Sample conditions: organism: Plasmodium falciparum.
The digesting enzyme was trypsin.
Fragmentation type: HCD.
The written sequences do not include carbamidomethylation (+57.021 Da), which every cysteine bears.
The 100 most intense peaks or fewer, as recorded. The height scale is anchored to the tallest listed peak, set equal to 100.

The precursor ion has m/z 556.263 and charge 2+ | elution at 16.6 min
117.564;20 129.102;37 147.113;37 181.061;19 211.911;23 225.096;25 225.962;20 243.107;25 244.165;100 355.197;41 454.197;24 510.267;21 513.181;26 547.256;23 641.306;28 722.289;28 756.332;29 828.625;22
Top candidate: QNIDMHEPK
Probability correct: 99%
Chemical formula: C46H74N14O16S; Monoisotopic mass: 1110.5128 Da; Share of listed intensity explained: 81%; Bonds covered: 6 of 8
Interpreted peaks: 244.165: y2; 355.197: y3-H2O; 129.102: y1-H2O; 147.113: y1; 756.332: y6; 722.289: b6-NH3; 641.306: y5; 513.181: int DMHE; 225.096: b2-H2O; 243.107: b2; 454.197: b4-NH3; 547.256: precursor-H2O++; 510.267: y4